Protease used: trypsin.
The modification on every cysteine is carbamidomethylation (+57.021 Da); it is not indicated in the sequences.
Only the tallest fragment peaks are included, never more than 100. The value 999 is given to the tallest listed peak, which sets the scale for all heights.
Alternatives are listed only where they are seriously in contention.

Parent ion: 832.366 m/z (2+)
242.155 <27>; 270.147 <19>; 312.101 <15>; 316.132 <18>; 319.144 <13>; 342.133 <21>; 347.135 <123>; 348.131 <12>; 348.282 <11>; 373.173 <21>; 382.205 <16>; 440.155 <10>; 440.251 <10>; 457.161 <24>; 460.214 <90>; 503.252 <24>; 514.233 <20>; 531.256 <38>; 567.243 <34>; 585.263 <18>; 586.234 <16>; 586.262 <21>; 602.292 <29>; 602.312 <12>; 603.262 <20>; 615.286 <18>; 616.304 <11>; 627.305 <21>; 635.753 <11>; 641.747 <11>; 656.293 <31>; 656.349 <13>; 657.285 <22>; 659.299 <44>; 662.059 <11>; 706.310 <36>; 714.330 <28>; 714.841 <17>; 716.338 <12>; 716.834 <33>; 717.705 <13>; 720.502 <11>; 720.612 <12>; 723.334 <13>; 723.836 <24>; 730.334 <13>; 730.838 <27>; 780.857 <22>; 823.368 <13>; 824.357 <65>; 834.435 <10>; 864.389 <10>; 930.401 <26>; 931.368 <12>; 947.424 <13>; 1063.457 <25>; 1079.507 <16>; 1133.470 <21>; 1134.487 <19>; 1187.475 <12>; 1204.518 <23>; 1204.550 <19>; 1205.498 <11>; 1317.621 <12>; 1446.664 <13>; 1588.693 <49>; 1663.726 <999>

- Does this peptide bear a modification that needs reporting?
  No modification to report.

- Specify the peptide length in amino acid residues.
  15 residues.

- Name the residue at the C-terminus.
  The residue is glycine (G).

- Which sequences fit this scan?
  SMQIAADQYAKDHEG
Probability: 99%

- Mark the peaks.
  1663.726 -> p, 347.135 -> b3, 460.214 -> b4, 1588.693 -> b14, 659.299 -> y12^2, 531.256 -> b5, 567.243 -> y10^2, 656.293 -> y6, 602.292 -> b6, 714.330 -> y13-H2O^2, 930.401 -> y8-NH3, 457.161 -> y4, 1204.518 -> y11, 1133.470 -> y10, 342.133 -> y3, 514.233 -> b5-NH3, 585.263 -> y5, 730.334 -> b13^2, 823.368 -> p-H2O^2, 947.424 -> y8, 319.144 -> a3, 723.334 -> y13^2, 1187.475 -> y11-NH3, 1317.621 -> y12